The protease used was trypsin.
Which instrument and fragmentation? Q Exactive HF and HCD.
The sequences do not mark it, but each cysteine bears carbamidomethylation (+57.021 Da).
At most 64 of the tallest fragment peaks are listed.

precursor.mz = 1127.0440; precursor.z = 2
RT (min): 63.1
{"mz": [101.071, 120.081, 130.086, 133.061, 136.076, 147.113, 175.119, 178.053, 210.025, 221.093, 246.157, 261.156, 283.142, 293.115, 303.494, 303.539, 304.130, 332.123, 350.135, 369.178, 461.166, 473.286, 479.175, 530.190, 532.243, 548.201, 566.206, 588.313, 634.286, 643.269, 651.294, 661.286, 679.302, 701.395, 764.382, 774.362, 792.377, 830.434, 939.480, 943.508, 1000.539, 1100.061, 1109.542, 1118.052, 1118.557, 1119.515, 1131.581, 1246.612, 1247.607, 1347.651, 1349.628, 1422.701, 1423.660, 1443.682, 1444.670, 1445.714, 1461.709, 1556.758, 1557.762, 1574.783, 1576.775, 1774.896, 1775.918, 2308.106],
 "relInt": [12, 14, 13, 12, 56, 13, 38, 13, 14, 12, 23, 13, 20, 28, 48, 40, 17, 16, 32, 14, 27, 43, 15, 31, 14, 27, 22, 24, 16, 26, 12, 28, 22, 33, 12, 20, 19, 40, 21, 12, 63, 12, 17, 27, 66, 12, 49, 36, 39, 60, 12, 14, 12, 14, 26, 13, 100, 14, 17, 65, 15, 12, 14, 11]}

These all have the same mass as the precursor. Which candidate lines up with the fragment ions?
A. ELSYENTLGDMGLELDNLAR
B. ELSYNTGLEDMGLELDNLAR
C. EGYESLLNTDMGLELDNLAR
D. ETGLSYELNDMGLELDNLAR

Answer: C

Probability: 99%
Fragment ions:
136.076 → immonium Y
175.119 → y1
221.093 → int GY
246.157 → y2
293.115 → int YE
332.123 → b3-H2O
350.135 → b3
461.166 → b4-H2O
473.286 → y4
479.175 → b4
548.201 → b5-H2O
566.206 → b5
588.313 → y5
651.294 → a6
661.286 → b6-H2O
679.302 → b6
701.395 → y6
764.382 → a7
774.362 → b7-H2O
792.377 → b7
830.434 → y7
943.508 → y8
1000.539 → y9
1118.052 → precursor-H2O²⁺
1118.557 → precursor-H2O²⁺ 13C
1131.581 → y10
1246.612 → y11
1247.607 → y11 13C
1347.651 → y12
1423.660 → b13
1443.682 → y13-H2O
1444.670 → y13-NH3
1461.709 → y13
1556.758 → y14-H2O
1557.762 → y14-NH3
1574.783 → y14
1774.896 → y16